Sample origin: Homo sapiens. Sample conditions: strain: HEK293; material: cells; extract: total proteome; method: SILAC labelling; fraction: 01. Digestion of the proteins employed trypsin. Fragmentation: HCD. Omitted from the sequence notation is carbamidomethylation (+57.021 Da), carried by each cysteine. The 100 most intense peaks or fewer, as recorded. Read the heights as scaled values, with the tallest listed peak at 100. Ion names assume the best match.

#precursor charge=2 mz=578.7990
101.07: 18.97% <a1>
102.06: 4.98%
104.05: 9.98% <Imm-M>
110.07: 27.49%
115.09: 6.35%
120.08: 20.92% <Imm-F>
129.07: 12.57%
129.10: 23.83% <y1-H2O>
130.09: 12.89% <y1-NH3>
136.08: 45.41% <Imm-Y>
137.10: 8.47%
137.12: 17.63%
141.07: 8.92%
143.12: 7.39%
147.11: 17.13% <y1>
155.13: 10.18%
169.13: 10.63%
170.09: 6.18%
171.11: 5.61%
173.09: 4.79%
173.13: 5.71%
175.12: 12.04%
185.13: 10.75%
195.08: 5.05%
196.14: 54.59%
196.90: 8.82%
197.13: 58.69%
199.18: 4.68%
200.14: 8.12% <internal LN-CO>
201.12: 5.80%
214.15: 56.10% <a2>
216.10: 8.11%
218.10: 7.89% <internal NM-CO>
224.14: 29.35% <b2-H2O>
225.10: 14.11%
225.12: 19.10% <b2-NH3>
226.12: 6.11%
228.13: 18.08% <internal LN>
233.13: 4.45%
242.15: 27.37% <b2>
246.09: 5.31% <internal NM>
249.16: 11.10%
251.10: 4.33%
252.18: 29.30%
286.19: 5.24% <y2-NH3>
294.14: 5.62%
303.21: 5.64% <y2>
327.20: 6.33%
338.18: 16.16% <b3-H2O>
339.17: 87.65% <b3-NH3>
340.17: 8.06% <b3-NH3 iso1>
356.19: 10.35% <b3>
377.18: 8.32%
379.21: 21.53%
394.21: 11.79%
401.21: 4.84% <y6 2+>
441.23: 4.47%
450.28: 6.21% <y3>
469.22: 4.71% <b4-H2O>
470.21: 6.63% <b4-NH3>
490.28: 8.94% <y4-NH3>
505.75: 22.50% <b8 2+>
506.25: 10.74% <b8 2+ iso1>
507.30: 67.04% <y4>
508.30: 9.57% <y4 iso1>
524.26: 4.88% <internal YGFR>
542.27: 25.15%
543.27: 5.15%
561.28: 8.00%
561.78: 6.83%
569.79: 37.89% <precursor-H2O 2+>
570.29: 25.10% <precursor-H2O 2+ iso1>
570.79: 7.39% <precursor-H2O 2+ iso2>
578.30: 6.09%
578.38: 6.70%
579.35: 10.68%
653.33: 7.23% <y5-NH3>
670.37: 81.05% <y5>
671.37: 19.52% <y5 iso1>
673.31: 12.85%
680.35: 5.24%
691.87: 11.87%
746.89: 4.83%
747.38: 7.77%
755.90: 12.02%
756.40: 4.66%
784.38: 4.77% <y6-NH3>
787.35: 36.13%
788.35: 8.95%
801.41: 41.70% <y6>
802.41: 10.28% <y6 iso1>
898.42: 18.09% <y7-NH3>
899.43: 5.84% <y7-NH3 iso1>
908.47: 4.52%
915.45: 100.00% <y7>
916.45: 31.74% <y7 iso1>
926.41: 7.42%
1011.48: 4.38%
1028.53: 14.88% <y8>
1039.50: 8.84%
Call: QLNMYGFRK
How sure: secure
Mods: none
Chemical formula: C52H81N15O13S
Precursor mass error: -2.1 ppm
Observed mass: 1155.583 Da
Order not fixed by the main ion series: none